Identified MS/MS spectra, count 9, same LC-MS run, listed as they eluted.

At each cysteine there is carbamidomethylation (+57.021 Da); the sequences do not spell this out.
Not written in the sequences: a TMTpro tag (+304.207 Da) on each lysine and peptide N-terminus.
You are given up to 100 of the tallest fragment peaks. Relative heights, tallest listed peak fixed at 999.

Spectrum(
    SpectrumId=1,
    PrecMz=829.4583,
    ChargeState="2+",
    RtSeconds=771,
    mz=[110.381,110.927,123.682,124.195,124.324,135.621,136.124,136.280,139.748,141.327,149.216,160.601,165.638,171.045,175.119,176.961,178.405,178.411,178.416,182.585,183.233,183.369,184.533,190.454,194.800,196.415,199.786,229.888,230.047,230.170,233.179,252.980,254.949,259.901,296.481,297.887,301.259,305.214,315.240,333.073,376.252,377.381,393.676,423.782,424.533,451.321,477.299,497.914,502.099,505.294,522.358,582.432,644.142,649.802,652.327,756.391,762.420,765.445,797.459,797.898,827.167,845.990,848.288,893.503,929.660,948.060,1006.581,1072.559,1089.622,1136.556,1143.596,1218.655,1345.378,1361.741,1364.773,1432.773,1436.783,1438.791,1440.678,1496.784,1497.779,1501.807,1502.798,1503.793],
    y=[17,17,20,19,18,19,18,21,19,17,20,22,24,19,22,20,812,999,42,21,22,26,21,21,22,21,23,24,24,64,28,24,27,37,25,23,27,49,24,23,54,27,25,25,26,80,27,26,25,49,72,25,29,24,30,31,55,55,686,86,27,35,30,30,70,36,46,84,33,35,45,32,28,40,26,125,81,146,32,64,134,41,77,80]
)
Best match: AEM[Oxidation]LQNEAK
Confidence in the match: 90%
Could also be: n/a
PTMs: oxidation on M3 | Formula: C58[13C]14H122N14[15N]4O23S | Calculated mass: 1656.9002 Da | Precursor error: +1.1 ppm | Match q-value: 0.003 | Stretches of unproven order: N6-E7
Fragment ions:
  451.32 y1
  522.36 y2
  765.45 y4
  893.50 y5
  1006.58 y6
  376.25 b1
  505.29 b2
  652.33 b3
  1136.56 b7
  1089.62 y7-CH4SO
  1072.56 b7-CH4SO
  1143.60 b8-CH4SO
  477.30 a2
  797.46 precursor-CH4SO++
  305.21 whole tag

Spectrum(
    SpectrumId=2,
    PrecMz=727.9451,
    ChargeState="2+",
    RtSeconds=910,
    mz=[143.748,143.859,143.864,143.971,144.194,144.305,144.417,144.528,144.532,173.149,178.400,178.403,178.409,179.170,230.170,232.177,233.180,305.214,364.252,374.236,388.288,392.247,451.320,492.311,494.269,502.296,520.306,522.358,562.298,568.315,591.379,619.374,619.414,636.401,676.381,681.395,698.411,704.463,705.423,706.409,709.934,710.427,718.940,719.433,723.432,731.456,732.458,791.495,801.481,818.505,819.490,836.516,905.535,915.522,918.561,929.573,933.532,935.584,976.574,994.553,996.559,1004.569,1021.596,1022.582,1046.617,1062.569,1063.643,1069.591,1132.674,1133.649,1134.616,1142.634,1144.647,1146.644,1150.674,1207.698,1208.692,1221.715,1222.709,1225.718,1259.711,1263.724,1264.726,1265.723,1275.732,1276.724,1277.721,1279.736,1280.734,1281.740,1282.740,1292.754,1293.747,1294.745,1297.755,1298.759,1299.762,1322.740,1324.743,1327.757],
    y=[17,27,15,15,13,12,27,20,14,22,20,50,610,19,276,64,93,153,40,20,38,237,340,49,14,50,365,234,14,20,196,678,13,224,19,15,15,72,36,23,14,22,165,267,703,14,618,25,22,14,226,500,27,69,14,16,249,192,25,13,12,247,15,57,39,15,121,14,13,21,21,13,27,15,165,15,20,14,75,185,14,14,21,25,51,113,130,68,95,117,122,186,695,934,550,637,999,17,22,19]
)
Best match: SQVISNAK
Confidence in the match: 99%
Could also be: n/a
PTMs: only the fixed ones | Formula: C51[13C]14H113N13[15N]4O19 | Calculated mass: 1453.8750 Da | Precursor error: +0.5 ppm | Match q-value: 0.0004 | Stretches of unproven order: none
Fragment ions:
  451.32 y1
  522.36 y2
  636.40 y3
  723.43 y4
  836.52 y5
  935.58 y6
  1063.64 y7
  392.25 b1
  520.31 b2
  619.37 b3
  732.46 b4
  819.49 b5
  933.53 b6
  1004.57 b7
  705.42 y4-H2O
  706.41 y4-NH3
  818.51 y5-H2O
  918.56 y6-NH3
  1046.62 y7-NH3
  502.30 b2-H2O
  801.48 b5-H2O
  915.52 b6-H2O
  364.25 a1
  492.31 a2
  591.38 a3
  704.46 a4
  791.50 a5
  905.54 a6
  976.57 a7
  718.94 precursor-H2O++
  719.43 precursor-NH3++
  305.21 whole tag

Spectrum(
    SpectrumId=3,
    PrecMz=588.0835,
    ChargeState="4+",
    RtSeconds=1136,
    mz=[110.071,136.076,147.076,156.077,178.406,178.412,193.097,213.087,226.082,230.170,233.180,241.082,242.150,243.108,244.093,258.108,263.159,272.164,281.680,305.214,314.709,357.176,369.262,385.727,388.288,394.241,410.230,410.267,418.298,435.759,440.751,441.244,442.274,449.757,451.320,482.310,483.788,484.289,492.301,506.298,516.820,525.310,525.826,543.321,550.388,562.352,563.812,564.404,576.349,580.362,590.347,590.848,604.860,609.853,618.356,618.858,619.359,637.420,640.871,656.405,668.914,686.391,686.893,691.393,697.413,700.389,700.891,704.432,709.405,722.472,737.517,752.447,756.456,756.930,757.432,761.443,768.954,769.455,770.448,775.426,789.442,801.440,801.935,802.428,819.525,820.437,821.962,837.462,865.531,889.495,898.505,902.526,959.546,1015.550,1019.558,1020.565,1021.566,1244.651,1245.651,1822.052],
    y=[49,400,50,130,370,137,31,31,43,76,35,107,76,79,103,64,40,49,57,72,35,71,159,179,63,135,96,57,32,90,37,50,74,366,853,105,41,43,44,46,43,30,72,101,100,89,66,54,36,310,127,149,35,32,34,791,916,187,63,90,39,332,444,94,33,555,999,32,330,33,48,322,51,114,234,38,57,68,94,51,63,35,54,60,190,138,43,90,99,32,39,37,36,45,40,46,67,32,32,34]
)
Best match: KPESEGYLQEEK
Confidence in the match: 99%
Could also be: n/a
PTMs: only the fixed ones | Formula: C86[13C]21H172N18[15N]6O33 | Calculated mass: 2348.3045 Da | Precursor error: +0.2 ppm | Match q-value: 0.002 | Stretches of unproven order: P2-E3
Fragment ions:
  451.32 y1
  580.36 y2
  709.41 y3
  837.46 y4
  737.52 b1
  369.26 b1++
  482.31 b3++
  525.83 b4++
  590.35 b5++
  618.86 b6++
  700.39 b7++
  756.93 b8++
  562.35 y2-H2O
  281.68 y2-H2O++
  691.39 y3-H2O
  820.44 y4-NH3
  410.23 y4-H2O++
  516.82 b4-H2O++
  609.85 b6-H2O++
  136.08 imm(Y)
  305.21 whole tag
  590.85 b5++ isotope
  619.36 b6++ isotope

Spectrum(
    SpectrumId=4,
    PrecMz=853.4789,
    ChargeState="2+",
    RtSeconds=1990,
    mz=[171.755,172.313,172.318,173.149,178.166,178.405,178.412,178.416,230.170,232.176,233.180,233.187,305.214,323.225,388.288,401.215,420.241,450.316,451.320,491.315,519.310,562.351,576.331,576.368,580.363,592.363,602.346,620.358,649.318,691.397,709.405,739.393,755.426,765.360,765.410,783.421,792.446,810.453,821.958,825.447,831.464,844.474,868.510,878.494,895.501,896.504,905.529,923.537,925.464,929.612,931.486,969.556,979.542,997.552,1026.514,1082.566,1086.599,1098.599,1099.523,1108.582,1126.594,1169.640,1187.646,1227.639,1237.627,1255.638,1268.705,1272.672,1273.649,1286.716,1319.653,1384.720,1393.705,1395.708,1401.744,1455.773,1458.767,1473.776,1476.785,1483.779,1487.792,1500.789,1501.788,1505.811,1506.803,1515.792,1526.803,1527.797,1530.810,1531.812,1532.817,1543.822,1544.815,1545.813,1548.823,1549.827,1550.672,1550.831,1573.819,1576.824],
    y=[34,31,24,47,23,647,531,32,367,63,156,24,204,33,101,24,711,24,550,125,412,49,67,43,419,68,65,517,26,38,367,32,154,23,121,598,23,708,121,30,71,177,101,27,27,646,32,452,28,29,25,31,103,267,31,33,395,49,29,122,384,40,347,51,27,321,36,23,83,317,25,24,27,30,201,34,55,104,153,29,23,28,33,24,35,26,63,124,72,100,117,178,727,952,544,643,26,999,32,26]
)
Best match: DVTYLTEEK
Confidence in the match: 99%
Could also be: n/a
PTMs: only the fixed ones | Formula: C64[13C]14H126N12[15N]4O25 | Calculated mass: 1704.9431 Da | Precursor error: +0.1 ppm | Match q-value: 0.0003 | Stretches of unproven order: none
Fragment ions:
  451.32 y1
  580.36 y2
  709.41 y3
  810.45 y4
  923.54 y5
  1086.60 y6
  1187.65 y7
  1286.72 y8
  420.24 b1
  519.31 b2
  620.36 b3
  783.42 b4
  896.50 b5
  997.55 b6
  1126.59 b7
  1255.64 b8
  562.35 y2-H2O
  691.40 y3-H2O
  792.45 y4-H2O
  905.53 y5-H2O
  1169.64 y7-H2O
  1268.71 y8-H2O
  602.35 b3-H2O
  765.41 b4-H2O
  878.49 b5-H2O
  979.54 b6-H2O
  1108.58 b7-H2O
  1237.63 b8-H2O
  491.32 a2
  592.36 a3
  755.43 a4
  868.51 a5
  969.56 a6
  1098.60 a7
  1227.64 a8
  844.47 precursor-H2O++
  305.21 whole tag

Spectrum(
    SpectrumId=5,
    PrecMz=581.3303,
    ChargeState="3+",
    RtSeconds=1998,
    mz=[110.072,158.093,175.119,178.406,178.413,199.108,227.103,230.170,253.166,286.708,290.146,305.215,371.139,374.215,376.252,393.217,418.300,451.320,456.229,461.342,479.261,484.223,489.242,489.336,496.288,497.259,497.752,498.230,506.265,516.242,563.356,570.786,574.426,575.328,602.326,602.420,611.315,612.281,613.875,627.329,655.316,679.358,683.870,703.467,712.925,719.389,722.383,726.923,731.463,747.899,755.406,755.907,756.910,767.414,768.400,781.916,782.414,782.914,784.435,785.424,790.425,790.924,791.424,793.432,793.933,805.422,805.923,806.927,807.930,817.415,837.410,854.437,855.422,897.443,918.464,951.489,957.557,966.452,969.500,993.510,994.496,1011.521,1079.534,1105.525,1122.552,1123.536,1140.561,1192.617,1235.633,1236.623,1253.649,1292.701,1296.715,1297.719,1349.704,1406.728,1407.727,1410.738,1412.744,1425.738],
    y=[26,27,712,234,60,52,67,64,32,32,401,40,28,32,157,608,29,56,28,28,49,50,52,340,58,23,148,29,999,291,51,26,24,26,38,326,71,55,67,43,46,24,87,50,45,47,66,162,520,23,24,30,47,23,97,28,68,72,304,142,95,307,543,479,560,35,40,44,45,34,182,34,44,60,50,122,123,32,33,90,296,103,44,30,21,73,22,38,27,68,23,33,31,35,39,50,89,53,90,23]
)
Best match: ALLEPELRPEDR
Confidence in the match: 99%
Could also be: n/a
PTMs: only the fixed ones | Formula: C70[13C]7H129N19[15N]2O24 | Calculated mass: 1740.9695 Da | Precursor error: -0.2 ppm | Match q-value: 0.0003 | Stretches of unproven order: P5-E6, L7-R8, P9-E10
Fragment ions:
  175.12 y1
  290.15 y2
  516.24 y4
  785.42 y6
  393.22 y6++
  1011.52 y8
  506.27 y8++
  1140.56 y9
  570.79 y9++
  1253.65 y10
  627.33 y10++
  683.87 y11++
  376.25 b1
  489.34 b2
  602.42 b3
  731.46 b4
  957.56 b6
  613.88 b8++
  726.92 b10++
  784.44 b11++
  158.09 y1-NH3
  498.23 y4-H2O
  655.32 y5-NH3
  767.41 y6-H2O
  768.40 y6-NH3
  897.44 y7-NH3
  993.51 y8-H2O
  994.50 y8-NH3
  497.26 y8-H2O++
  497.75 y8-NH3++
  1122.55 y9-H2O
  1123.54 y9-NH3
  1235.63 y10-H2O
  1236.62 y10-NH3
  1349.70 y11-NH3
  461.34 a2
  574.43 a3
  703.47 a4
  575.33 precursor-H2O+++
  199.11 int(EP-CO)
  227.10 int(EP)
  496.29 int(PELR)
  722.38 int(PELRPE)
  305.22 whole tag

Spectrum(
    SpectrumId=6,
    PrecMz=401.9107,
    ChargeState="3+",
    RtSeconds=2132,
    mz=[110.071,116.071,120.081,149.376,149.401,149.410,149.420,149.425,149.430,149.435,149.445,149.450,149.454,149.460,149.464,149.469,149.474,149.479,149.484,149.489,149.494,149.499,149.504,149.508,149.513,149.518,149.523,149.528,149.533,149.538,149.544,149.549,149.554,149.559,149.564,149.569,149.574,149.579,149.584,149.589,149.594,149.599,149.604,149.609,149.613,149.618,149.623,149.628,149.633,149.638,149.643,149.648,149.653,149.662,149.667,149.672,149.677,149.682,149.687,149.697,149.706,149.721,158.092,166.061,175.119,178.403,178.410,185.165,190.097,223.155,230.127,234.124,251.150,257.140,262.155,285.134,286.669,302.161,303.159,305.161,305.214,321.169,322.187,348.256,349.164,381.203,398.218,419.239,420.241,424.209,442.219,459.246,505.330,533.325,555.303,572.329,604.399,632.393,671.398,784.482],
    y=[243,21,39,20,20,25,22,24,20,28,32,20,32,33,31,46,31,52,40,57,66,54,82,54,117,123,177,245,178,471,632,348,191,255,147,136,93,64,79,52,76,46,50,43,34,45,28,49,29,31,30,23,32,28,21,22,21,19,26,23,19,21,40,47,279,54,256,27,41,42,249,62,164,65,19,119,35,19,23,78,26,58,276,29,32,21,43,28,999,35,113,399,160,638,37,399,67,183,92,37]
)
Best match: DLVLHFR
Confidence in the match: 99%
Could also be: n/a
PTMs: only the fixed ones | Formula: C50[13C]7H91N13[15N]2O13 | Calculated mass: 1202.7096 Da | Precursor error: +0.5 ppm | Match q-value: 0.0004 | Stretches of unproven order: none
Fragment ions:
  175.12 y1
  322.19 y2
  459.25 y3
  230.13 y3++
  572.33 y4
  286.67 y4++
  671.40 y5
  784.48 y6
  420.24 b1
  533.33 b2
  632.39 b3
  158.09 y1-NH3
  305.16 y2-NH3
  442.22 y3-NH3
  555.30 y4-NH3
  505.33 a2
  604.40 a3
  223.16 int(LH-CO)
  251.15 int(LH)
  257.14 int(HF-CO)
  285.13 int(HF)
  398.22 int(LHF)
  110.07 imm(H)
  120.08 imm(F)
  305.21 whole tag

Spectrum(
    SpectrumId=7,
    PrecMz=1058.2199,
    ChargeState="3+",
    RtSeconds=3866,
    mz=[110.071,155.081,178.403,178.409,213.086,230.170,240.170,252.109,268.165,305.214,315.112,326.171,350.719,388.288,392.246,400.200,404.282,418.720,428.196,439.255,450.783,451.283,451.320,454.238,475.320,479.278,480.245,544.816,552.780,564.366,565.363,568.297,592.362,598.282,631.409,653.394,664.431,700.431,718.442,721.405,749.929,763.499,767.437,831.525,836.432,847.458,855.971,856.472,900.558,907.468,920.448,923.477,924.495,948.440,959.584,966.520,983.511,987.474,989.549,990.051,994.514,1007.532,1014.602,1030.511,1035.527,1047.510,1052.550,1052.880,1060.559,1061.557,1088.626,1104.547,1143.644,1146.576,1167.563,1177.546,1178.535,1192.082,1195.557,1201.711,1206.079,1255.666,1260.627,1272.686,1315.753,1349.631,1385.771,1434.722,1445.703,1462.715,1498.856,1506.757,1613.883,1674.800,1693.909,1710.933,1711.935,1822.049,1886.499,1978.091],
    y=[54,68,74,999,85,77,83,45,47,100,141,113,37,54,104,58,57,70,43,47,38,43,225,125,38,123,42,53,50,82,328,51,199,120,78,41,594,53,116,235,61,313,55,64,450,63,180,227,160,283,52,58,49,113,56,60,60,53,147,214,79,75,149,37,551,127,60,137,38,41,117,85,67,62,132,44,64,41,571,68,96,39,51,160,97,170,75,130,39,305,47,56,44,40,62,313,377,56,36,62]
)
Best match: SSIEDAQCPGLPDLIEENHVVNK
Confidence in the match: 99%
Could also be: n/a
PTMs: only the fixed ones | Formula: C124[13C]14H224N32[15N]4O46S | Calculated mass: 3171.6367 Da | Precursor error: +0.4 ppm | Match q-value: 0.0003 | Stretches of unproven order: P9-G10
Fragment ions:
  451.32 y1
  565.36 y2
  664.43 y3
  763.50 y4
  900.56 y5
  450.78 y5++
  1014.60 y6
  1143.64 y7
  1272.69 y8
  1385.77 y9
  1498.86 y10
  749.93 y10++
  1613.88 y11
  1710.93 y12
  855.97 y12++
  1978.09 y15
  989.55 y15++
  392.25 b1
  479.28 b2
  592.36 b3
  721.41 b4
  836.43 b5
  907.47 b6
  1035.53 b7
  1195.56 b8
  1349.63 b10
  1462.72 b11
  1674.80 b13
  1255.67 y8-NH3
  1693.91 y12-NH3
  847.46 y12-NH3++
  1060.56 y16-H2O++
  1177.55 b8-H2O
  1178.54 b8-NH3
  1445.70 b11-NH3
  451.28 a2
  564.37 a3
  1007.53 a7
  1167.56 a8
  1434.72 a11
  1052.55 precursor-NH3+++
  155.08 int(PG)
  213.09 int(PD)
  252.11 int(NH)
  268.17 int(PGL)
  315.11 int(CPG)
  326.17 int(LPD)
  428.20 int(CPGL)
  439.26 int(LPDL)
  480.25 int(PGLPD)
  568.30 int(PDLIE)
  110.07 imm(H)
  305.21 whole tag
  856.47 y12++ isotope
  990.05 y15++ isotope
  1052.88 precursor-NH3+++ isotope
  1711.94 y12 isotope

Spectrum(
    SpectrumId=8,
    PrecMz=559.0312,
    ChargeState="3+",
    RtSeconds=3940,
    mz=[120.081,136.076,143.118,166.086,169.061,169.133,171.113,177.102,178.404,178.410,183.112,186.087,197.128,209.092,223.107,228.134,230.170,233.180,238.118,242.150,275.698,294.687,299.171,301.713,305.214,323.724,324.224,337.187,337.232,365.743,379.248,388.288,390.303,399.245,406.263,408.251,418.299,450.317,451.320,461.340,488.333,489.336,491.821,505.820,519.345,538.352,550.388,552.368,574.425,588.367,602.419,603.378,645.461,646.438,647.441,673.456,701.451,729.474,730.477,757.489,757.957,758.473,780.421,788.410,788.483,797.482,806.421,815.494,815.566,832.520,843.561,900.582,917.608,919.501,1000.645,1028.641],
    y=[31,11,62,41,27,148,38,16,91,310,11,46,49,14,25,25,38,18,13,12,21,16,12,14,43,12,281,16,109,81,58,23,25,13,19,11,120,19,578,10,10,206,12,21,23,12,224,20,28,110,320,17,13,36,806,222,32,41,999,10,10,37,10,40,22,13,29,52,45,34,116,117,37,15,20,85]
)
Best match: LALAGIGQPVK
Confidence in the match: 99%
Could also be: n/a
PTMs: only the fixed ones | Formula: C65[13C]14H137N15[15N]4O19 | Calculated mass: 1674.0689 Da | Precursor error: +1.7 ppm | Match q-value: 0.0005 | Stretches of unproven order: none
Fragment ions:
  451.32 y1
  550.39 y2
  275.70 y2++
  647.44 y3
  324.22 y3++
  832.52 y5
  418.30 b1
  489.34 b2
  602.42 b3
  673.46 b4
  730.48 b5
  843.56 b6
  900.58 b7
  1028.64 b8
  757.49 y4-H2O
  758.47 y4-NH3
  815.49 y5-NH3
  408.25 y5-NH3++
  390.30 a1
  461.34 a2
  574.43 a3
  645.46 a4
  815.57 a6
  1000.65 a8
  143.12 int(GI-CO)
  169.13 int(PV-CO)
  171.11 int(GI)
  186.09 int(GQ)
  197.13 int(PV)
  228.13 int(GIG)
  242.15 int(LAG)
  299.17 int(IGQ)
  305.21 whole tag

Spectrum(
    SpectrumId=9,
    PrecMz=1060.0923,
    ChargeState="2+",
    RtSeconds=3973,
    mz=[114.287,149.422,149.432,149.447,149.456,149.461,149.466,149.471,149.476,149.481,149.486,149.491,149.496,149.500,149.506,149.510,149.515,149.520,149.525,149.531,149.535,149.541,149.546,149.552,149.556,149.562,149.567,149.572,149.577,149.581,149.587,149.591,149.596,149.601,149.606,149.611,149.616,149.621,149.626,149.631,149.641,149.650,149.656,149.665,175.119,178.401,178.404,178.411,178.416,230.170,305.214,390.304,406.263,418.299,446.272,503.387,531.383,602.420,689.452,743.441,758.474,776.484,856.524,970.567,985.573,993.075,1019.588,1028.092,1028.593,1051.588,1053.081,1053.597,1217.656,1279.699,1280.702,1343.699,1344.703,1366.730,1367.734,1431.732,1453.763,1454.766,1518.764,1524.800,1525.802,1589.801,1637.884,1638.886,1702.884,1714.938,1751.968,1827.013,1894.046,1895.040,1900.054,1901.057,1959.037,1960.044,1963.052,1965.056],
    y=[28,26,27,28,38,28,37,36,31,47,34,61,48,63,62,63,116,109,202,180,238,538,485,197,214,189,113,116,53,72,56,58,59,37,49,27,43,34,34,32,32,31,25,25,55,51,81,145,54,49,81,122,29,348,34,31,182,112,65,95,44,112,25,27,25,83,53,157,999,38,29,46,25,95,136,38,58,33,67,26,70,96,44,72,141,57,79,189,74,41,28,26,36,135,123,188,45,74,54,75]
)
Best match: IIASSPEM[Oxidation]NLPTVSALR
Confidence in the match: 90%
Could also be: n/a
PTMs: oxidation on M8 | Formula: C86[13C]7H160N22[15N]2O29S | Calculated mass: 2118.1679 Da | Precursor error: +1.0 ppm | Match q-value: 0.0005 | Stretches of unproven order: P6-M8, P11-V13, S14-L16
Fragment ions:
  175.12 y1
  446.27 y4
  743.44 y7
  856.52 y8
  970.57 y9
  1343.70 y12
  418.30 b1
  531.38 b2
  602.42 b3
  689.45 b4
  776.48 b5
  1279.70 y12-CH4SO
  1366.73 y13-CH4SO
  1453.76 y14-CH4SO
  1524.80 y15-CH4SO
  1637.88 y16-CH4SO
  758.47 b5-H2O
  390.30 a1
  503.39 a2
  1028.09 precursor-CH4SO++
  305.21 whole tag
  1280.70 y12-CH4SO isotope
  1344.70 y12 isotope
  1454.77 y14-CH4SO isotope

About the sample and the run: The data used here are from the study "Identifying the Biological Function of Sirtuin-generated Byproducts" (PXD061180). The origin of the sample is Homo sapiens. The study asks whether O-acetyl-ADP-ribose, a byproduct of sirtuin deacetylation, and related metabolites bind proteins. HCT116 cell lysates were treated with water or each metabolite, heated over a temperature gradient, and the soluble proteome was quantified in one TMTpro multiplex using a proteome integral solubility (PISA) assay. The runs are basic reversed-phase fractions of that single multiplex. Enzyme used for proteolysis: trypsin. Data were collected with HCD fragmentation on Orbitrap Fusion Lumos.